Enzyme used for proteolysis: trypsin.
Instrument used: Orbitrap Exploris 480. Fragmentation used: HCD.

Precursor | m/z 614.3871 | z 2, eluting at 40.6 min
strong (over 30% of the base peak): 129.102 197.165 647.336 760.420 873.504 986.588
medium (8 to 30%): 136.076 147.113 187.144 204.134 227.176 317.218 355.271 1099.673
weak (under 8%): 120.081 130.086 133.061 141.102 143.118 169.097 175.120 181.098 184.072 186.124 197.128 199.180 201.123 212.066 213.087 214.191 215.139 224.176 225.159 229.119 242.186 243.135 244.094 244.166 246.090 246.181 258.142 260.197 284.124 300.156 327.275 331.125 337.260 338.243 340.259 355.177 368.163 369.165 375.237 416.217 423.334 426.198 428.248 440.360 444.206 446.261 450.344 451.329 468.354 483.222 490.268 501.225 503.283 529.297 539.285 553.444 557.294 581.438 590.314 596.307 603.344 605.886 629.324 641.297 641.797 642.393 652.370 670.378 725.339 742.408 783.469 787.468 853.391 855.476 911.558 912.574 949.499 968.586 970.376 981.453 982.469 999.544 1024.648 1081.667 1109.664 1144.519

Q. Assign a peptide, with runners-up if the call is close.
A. KILLLGSGELGK
Assignment confidence: high, 99%

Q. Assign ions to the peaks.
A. y1 147.113, y2 204.134, y3 317.218, y4 446.261, y5 503.283, y6 590.314, y7 647.336, y8 760.420, y9 873.504, y10 986.588, y11 1099.673, b2 242.186, b3 355.271, b4 468.354, b5 581.438, b9 911.558, b10 1024.648, b11 1081.667, y1-H2O 129.102, y1-NH3 130.086, y2-H2O 186.124, y4-H2O 428.248, y7-H2O 629.324, y8-H2O 742.408, y10-H2O 968.586, b2-H2O 224.176, b2-NH3 225.159, b3-H2O 337.260, b3-NH3 338.243, b4-H2O 450.344, b4-NH3 451.329, a2 214.191, a3 327.275, a4 440.360, a5 553.444, internal IL-CO 199.180, internal EL-CO 215.139, internal IL 227.176, internal EL 243.135, internal GEL 300.156, internal GSGE 331.125, internal ILL 340.259

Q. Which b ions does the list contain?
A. b2, b3, b4, b5, b9, b10 and b11.

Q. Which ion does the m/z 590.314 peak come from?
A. Ion y6 is the peak at m/z 590.314: the last 6 residues (SGELGK), charge 1+.